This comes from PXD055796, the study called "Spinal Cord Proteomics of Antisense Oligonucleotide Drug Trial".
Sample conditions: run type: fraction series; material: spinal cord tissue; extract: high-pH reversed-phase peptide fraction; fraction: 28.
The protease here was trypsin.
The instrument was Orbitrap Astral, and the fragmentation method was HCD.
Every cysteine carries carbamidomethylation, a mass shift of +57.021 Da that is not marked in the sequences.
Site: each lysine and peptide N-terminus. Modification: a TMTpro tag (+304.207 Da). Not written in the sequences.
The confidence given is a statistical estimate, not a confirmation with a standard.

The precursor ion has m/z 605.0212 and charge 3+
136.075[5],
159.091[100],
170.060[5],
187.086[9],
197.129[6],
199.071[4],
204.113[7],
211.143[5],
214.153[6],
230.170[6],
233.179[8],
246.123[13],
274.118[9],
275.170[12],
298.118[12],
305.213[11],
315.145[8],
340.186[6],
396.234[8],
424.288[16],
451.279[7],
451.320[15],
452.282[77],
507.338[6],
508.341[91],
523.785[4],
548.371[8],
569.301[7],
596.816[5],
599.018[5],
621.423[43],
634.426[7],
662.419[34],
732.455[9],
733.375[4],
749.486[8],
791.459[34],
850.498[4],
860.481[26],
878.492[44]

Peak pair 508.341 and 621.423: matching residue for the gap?
The spacing of 113.082 matches leucine or isoleucine (L/I), whose residue mass is 113.084.

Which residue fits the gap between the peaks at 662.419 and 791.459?
The observed gap, 129.040, agrees with the residue mass of glutamate (E), 129.043.

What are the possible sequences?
{"FPLESWQIGK": "almost certain"}

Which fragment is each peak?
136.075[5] n/a,
159.091[100] W immonium,
170.060[5] n/a,
187.086[9] n/a,
197.129[6] n/a,
199.071[4] n/a,
204.113[7] n/a,
211.143[5] internal PL,
214.153[6] n/a,
230.170[6] n/a,
233.179[8] n/a,
246.123[13] internal SW-CO,
274.118[9] internal SW,
275.170[12] n/a,
298.118[12] n/a,
305.213[11] tag ion,
315.145[8] internal WQ,
340.186[6] internal PLE,
396.234[8] n/a,
424.288[16] a_1,
451.279[7] n/a,
451.320[15] y_1,
452.282[77] b_1,
507.338[6] n/a,
508.341[91] y_2,
523.785[4] n/a,
548.371[8] n/a,
569.301[7] n/a,
596.816[5] n/a,
599.018[5] parent-H2O^3,
621.423[43] y_3,
634.426[7] a_3,
662.419[34] b_3,
732.455[9] y_4-NH3,
733.375[4] n/a,
749.486[8] y_4,
791.459[34] b_4,
850.498[4] a_5,
860.481[26] b_5-H2O,
878.492[44] b_5

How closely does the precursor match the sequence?
That is an error of -0.7 ppm, since the calculated m/z is 605.0216.